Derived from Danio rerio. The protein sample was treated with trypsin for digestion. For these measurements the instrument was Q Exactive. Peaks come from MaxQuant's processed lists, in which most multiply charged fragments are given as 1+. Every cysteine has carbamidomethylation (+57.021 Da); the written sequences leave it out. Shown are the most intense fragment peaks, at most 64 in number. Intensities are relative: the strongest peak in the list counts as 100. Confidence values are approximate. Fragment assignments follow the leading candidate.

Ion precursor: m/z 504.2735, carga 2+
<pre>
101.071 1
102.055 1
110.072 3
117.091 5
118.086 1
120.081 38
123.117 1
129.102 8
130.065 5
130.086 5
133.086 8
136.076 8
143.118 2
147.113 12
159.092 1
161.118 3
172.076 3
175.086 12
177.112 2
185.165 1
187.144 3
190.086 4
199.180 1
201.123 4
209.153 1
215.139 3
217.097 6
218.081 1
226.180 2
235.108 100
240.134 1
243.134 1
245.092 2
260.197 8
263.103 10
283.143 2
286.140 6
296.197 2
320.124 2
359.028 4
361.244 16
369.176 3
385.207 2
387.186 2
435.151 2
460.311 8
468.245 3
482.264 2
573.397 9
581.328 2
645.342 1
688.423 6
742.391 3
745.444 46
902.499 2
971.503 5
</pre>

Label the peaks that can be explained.
y(1) +K 147.113, y(2) +L 260.197, y(3) +T 361.244, y(4) +V 460.311, y(5) +I 573.397, y(6) +D 688.423, y(7) +G 745.444, b(2) +DF 263.103, b(3) +G 320.124, b(4) +D 435.151, y(1)-H2O 129.102, y(1)-NH3 130.086, b(2)-H2O 245.092, a(2) 235.108, internal TL-CO 187.144, internal VT 201.123, internal TL 215.139, internal GDI 286.140, internal GDIV 385.207, imm F 120.081

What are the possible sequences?
DFGDIVTLK (99%)

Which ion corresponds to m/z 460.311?
The ion at m/z 460.311 is y(4), corresponding to the last 4 residues (VTLK), charge 1+.

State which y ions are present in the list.
y1, y2, y3, y4, y5, y6 and y7.

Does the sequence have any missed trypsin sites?
None were missed.